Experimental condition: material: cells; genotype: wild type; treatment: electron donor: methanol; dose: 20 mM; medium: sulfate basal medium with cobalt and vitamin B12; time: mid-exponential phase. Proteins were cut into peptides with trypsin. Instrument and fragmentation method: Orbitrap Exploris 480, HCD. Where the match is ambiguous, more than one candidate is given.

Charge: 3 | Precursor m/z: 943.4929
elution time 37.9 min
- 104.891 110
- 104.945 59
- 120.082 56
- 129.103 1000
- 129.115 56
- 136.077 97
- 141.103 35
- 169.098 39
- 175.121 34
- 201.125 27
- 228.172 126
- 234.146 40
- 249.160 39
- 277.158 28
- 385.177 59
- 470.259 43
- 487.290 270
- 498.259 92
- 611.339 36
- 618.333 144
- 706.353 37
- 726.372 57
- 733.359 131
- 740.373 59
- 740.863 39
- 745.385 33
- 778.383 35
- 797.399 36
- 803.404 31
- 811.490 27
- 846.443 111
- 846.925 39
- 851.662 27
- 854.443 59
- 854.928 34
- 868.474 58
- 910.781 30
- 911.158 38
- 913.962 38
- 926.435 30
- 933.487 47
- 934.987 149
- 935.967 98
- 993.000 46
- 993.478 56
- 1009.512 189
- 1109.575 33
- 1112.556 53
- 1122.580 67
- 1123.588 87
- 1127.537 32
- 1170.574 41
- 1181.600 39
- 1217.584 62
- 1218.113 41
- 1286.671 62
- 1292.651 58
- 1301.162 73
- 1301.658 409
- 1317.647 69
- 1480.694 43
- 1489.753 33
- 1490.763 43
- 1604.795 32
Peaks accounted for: F immonium 120.082, y1-H2O 129.103, Y immonium 136.077, b2 228.172, y2 234.146, b5++ 249.160, internal-PATD 385.177, y5-NH3 470.259, y5 487.290, internal-PATDI 498.259, y6 618.333, y7 733.359, y13++ 745.385, y8 846.443, y9 1009.512, y10 1122.580, y10 M+1 1123.588, y23-NH3++ 1292.651, y23++ 1301.162, y13 1489.753, y13 M+1 1490.763, y14 1604.795
Candidate: VKPATDIIEKEDGFYIYLDMPGVSK
Probability correct: 0.90
Modifications: none
Theoretical neutral mass: 2827.4354 Da
Error: +7.6 ppm
Share of listed intensity explained: 54%
Bond coverage: 11 of 24
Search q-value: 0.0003
From protein: Molecular chaperone Hsp20 (C3Y92_04350, A0A4P6HHB9)
Order not shown by the fragments: V1-K2, P3-T5, D6-E11, G13-Y15, P21-V23, S24-K25